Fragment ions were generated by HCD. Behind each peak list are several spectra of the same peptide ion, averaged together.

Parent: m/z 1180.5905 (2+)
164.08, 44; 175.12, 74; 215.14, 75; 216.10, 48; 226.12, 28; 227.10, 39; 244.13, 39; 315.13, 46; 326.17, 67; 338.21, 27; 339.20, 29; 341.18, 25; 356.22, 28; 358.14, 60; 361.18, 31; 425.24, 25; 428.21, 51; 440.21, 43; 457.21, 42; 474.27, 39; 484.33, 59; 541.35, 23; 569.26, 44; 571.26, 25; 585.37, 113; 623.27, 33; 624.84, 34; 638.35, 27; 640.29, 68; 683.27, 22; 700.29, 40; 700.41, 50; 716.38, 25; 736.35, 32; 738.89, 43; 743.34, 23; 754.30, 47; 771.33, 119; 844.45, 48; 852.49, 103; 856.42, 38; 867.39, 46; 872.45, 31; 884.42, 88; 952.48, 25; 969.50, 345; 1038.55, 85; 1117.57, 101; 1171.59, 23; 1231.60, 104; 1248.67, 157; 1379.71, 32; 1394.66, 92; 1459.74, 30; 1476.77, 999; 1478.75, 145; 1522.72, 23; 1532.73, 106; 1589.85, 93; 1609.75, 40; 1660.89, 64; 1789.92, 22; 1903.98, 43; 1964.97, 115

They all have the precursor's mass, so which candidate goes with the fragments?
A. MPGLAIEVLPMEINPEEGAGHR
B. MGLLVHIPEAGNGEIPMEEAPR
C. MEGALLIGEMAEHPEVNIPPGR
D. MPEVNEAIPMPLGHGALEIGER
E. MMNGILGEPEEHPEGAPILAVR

Candidate D.

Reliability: 99%
Ions assigned: 1476.77: y14, 1248.67: y12, 771.33: b7, 1589.85: y15, 884.42: b8, 1038.55: y10, 175.12: y1, 640.29: PEVNEA internal, 326.17: PEV internal, 1660.89: y16, 358.14: b3, 428.21: NEAI internal, 844.45: y8, 867.39: b8-NH3, 315.13: NEA internal, 569.26: PEVNE internal, 738.89: y14 2+, 1903.98: y18, 440.21: PEVN internal, 457.21: b4, 227.10: PE internal, 474.27: y4, 856.42: a8, 624.84: y12 2+, 361.18: y3, 1459.74: y14-NH3, 356.22: LEI internal, 338.21: LEI-H2O internal, 571.26: b5, 952.48: y18 2+, 743.34: a7, 1171.59: p-H2O 2+, 1789.92: y17, 683.27: b6-NH3